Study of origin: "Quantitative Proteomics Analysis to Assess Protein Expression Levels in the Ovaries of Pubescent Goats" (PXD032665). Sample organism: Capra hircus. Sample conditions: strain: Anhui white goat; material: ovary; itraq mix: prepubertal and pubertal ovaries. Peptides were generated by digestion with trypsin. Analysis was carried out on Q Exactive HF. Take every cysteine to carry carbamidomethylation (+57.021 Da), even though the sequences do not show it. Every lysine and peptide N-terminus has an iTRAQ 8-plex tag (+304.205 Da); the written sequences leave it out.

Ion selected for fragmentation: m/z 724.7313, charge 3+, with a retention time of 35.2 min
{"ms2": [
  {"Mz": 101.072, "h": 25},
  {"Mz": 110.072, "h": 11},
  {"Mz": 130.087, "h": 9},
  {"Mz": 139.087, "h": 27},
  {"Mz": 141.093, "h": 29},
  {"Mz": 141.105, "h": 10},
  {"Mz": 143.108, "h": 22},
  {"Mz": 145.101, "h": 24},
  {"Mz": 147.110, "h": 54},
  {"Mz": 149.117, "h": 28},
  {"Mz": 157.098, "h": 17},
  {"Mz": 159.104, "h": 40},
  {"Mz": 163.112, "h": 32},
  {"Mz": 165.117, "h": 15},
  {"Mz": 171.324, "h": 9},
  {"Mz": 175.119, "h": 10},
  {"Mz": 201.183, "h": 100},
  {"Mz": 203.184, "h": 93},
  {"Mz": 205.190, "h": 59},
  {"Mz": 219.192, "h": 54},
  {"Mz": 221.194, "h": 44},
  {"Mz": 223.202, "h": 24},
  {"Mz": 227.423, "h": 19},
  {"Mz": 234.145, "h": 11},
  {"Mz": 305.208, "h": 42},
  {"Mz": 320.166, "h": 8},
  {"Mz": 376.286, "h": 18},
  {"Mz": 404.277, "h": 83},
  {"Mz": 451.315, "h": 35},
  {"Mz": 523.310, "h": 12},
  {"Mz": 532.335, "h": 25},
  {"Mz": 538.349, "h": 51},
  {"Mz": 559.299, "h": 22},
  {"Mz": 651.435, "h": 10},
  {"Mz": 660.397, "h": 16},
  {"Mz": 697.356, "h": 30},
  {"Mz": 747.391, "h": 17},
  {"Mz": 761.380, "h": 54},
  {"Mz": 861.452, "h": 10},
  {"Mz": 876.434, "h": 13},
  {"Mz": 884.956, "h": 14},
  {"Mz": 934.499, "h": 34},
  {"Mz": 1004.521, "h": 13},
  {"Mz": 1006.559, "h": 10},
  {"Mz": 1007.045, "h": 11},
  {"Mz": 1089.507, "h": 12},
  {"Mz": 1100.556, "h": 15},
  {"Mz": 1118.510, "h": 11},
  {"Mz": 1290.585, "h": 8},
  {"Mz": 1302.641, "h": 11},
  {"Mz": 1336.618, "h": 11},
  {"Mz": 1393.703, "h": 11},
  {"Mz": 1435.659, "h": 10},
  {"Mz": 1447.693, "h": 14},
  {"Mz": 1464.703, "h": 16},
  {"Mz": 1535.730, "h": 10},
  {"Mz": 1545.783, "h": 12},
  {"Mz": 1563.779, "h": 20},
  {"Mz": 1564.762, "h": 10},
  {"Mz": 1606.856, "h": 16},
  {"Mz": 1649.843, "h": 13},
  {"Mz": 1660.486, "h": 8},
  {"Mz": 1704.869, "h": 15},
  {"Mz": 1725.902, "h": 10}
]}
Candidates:
1. VQQGERDFEQISK, probability 0.99
Mods: only the fixed ones
Error: -3.5 ppm
Intensity explained: 29%
Backbone bonds with an ion: 8 of 12
Explained peaks:
ion	m/z
y1+ +K	451.315
y2+ +S	538.349
y3+ +I	651.435
y12++	884.956
b1+ +V	404.277
b2+ +Q	532.335
b3+ +Q	660.397
b7++	559.299
b9+ +FE	1393.703
b9++	697.356
b10++ +Q	761.380
b12++ +IS	861.452
y12-NH3++	876.434
b7-NH3+	1100.556
b12-NH3+	1704.869
a1+	376.286
imm. Q	101.072